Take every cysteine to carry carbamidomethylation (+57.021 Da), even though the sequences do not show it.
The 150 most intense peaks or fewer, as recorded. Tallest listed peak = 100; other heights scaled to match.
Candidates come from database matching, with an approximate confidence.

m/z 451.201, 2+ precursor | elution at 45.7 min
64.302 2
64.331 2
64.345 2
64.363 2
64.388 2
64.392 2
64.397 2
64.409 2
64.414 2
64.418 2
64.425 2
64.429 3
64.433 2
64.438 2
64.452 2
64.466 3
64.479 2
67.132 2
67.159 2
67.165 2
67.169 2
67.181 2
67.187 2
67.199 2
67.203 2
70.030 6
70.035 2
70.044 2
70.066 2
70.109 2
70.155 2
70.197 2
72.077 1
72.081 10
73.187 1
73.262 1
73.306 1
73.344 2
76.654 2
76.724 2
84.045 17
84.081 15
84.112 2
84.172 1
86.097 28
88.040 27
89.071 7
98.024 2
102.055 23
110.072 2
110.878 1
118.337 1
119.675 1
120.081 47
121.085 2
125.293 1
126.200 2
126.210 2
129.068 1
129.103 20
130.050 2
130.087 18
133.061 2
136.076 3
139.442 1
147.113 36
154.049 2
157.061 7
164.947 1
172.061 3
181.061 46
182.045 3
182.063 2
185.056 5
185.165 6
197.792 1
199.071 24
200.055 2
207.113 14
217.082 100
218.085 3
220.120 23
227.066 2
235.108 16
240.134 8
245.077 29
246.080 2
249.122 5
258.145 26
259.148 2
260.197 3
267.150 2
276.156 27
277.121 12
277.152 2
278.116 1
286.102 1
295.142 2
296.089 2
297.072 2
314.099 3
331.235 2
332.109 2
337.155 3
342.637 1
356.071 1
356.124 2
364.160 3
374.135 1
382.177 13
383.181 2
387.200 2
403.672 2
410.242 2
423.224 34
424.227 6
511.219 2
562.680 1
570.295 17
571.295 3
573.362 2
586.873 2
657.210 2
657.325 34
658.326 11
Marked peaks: 84.045 -> imm. E-H2O, 84.081 -> imm. K-NH3, 88.040 -> a1, 102.055 -> imm. E, 120.081 -> imm. F, 121.085 -> imm. F isotope, 129.103 -> y1-H2O, 130.087 -> y1-NH3, 147.113 -> y1, 207.113 -> internal SF-CO, 217.082 -> a2, 218.085 -> a2 isotope, 227.066 -> b2-H2O, 235.108 -> internal SF, 245.077 -> b2, 246.080 -> b2 isotope, 249.122 -> internal FE-CO, 258.145 -> y2-H2O, 259.148 -> y2-H2O isotope, 267.150 -> internal FF-CO, 276.156 -> y2, 277.121 -> internal FE, 295.142 -> internal FF, 314.099 -> b3-H2O, 332.109 -> b3, 382.177 -> internal SFF, 383.181 -> internal SFF isotope, 423.224 -> y3, 424.227 -> y3 isotope, 511.219 -> internal ESFF, 570.295 -> y4, 571.295 -> y4 isotope, 657.325 -> y5, 658.326 -> y5 isotope
Leading candidate: DESFFEK
Confidence: very high, 99%
Theoretical neutral mass: 900.3865 Da
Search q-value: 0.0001
Taxon: Drosophila melanogaster

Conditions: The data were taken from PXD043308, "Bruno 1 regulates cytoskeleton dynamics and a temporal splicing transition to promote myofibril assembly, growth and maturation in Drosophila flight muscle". The sample material stems from Drosophila melanogaster. Recorded for this sample: material: flight muscle. Protease used: trypsin. Instrument = Q Exactive HF; fragmentation = HCD.